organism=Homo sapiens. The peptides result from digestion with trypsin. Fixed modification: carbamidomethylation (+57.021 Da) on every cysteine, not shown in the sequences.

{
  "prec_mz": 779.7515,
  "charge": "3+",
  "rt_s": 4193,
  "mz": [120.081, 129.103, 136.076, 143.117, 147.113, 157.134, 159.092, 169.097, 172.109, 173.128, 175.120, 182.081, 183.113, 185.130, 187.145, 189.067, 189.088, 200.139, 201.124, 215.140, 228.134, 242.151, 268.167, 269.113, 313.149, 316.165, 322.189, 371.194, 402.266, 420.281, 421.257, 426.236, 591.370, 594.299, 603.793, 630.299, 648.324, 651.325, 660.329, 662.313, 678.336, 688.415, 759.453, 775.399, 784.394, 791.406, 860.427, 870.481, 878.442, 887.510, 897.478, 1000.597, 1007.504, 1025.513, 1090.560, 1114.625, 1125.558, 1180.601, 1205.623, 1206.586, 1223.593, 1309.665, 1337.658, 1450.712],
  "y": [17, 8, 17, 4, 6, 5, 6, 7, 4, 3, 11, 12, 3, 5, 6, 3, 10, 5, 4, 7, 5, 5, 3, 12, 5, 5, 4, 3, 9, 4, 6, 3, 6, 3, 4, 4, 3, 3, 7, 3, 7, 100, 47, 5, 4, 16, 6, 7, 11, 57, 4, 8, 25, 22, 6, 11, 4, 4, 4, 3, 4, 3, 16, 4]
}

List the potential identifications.
ITYYHLSFPTNIQAPAVVFR, 99%

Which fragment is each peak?
ion	m/z
imm(F)	120.081
imm(Y)	136.076
internal AP	169.097
internal LS-CO	173.128
y1	175.120
internal LS-H2O	183.113
a2	187.145
internal NI-CO	200.139
internal LS	201.124
b2	215.140
internal NI	228.134
internal IQ	242.151
internal PAV	268.167
internal PTN	313.149
y2	322.189
y3	421.257
internal PTNI	426.236
b11-H2O 2+	660.329
y6	688.415
y7	759.453
b6	791.406
b7-H2O	860.427
y8-NH3	870.481
b7	878.442
y8	887.510
y9	1000.597
b8-H2O	1007.504
b8	1025.513
a11	1309.665
b11	1337.658